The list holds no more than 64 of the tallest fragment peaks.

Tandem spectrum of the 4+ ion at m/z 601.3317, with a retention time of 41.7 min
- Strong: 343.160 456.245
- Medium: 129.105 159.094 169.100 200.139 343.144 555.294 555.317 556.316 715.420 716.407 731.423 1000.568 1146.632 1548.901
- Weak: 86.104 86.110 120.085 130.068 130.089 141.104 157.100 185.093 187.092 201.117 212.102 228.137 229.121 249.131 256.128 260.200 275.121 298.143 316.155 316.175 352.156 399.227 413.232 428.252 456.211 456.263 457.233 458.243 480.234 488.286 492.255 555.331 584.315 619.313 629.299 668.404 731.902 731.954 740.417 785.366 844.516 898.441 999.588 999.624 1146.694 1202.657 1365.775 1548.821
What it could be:
1) (cam)-VADLVLWSPAFFGVKPNMIIK (probable)
Modified residues: carbamidomethylation on the N-terminus | Molecular formula: C116H180N26O27S | Calculated mass: 2401.3232 Da | Precursor error: -10.6 ppm | Intensity explained: 48% | Backbone bonds with an ion: 12 of 20 | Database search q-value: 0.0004 | From protein: Urease subunit beta (ureB, P69996) | Position in protein: 431-451 | Observed mass: 2401.298 Da | Residues the ladder does not order: P9-F11, G13-K15, P16-I19, I20-K21
Interpreted peaks: 260.200 is y2; 715.420 is y6; 999.588 is y9; 1146.694 is y10; 731.423 is y13 2+; 1548.901 is y14; 157.100 is b1; 228.137 is b2; 343.160 is b3; 456.245 is b4; 555.317 is b5; 668.404 is b6; 130.089 is y1-NH3; 129.105 is a1; 200.139 is a2; 428.252 is a4; 343.144 is PNM internal; 399.227 is ADLV internal; 159.094 is Imm-W

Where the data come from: Recorded for this sample: organism: Helicobacter pylori. Digestion: trypsin.